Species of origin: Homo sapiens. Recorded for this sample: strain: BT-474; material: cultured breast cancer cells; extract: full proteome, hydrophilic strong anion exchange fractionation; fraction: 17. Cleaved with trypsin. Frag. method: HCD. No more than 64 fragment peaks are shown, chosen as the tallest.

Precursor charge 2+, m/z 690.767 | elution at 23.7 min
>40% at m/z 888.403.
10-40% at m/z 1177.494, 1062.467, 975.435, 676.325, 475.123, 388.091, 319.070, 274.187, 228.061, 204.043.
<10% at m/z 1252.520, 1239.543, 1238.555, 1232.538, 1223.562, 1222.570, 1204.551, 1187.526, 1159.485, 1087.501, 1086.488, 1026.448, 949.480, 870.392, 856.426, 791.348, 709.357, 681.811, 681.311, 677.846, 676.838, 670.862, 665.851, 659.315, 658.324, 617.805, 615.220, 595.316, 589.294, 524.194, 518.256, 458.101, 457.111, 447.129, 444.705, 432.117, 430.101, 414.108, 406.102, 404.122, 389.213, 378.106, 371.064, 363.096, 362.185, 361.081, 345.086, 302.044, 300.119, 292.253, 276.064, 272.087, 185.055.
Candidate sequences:
#1 [Carbamyl]-C[Carbamidomethyl]DSSPDSAEDVR (very strong)
Mods: carbamylation on the N-terminus and carbamidomethylation on C1 | Calculated monoisotopic mass: 1379.5259 Da | Matched intensity: 74% | Bond coverage: 10 of 11 | From protein: Alpha-2-HS-glycoprotein (AHSG, P02765) | Residues: 132-143 | Organism: Homo sapiens | Measured neutral mass: 1379.519 Da | Residues the ladder does not order: V11-R12
Explained peaks:
| m/z | ion |
|---|---|
| 204.043 | b1 |
| 274.187 | y2 |
| 300.119 | int(SPD) |
| 319.070 | b2 |
| 378.106 | a3 |
| 388.091 | b3-H2O |
| 389.213 | y3 |
| 406.102 | b3 |
| 444.705 | y8++ |
| 475.123 | b4-H2O |
| 518.256 | y4 |
| 589.294 | y5 |
| 615.220 | int(PDSAED) |
| 676.325 | y6 |
| 791.348 | y7 |
| 870.392 | y8-H2O |
| 888.403 | y8 |
| 975.435 | y9 |
| 1062.467 | y10 |
| 1159.485 | y11-H2O |
| 1177.494 | y11 |